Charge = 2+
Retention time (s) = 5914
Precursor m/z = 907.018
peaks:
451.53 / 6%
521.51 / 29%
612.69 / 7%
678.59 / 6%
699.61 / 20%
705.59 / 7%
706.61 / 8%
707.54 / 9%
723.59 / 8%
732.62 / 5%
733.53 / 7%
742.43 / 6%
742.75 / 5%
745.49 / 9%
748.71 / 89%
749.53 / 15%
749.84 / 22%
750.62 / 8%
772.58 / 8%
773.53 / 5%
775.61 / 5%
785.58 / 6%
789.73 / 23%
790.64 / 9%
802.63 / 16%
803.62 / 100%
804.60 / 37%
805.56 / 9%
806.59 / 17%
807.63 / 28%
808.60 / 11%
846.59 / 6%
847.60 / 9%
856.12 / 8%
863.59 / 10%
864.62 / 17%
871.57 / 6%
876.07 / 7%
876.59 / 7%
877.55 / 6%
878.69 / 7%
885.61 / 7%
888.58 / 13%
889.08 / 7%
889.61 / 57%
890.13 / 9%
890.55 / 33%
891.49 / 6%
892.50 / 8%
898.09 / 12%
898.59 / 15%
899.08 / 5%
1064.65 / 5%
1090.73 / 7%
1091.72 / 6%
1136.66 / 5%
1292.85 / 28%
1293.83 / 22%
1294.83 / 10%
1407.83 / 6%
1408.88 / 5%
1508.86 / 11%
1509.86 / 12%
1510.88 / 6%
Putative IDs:
1) (itraq8)-TN(deam)SDIVEALNK(itraq8): 55%
2) other: 45%
Observed mass: 1812.021 Da
Annotation: 451.53 y1; 678.59 y3; 878.69 y5; 1090.73 y7; 1292.85 y9; 1407.83 y10; 521.51 b2; 723.59 b4; 1064.65 b7; 732.62 y4-NH3; 705.59 b4-H2O; 706.61 b4-NH3; 898.09 prec-H2O++; 1293.83 y9 isotope; 1408.88 y10 isotope

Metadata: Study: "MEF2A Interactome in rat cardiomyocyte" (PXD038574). This one is from Rattus norvegicus. Conditions of this sample: strain: Sprague Dawley; material: primary neonatal cardiomyocytes; treatment: anti-Flag immunoprecipitation; medium: DMEM/F12 with 10% fetal bovine serum; mixed conditions: 3 Flag-MEF2A transfected and 3 non-transfected control IPs. Enzyme: trypsin. Run on Orbitrap Fusion, fragmented with CID. Expect fragment mass errors of up to 0.5 m/z.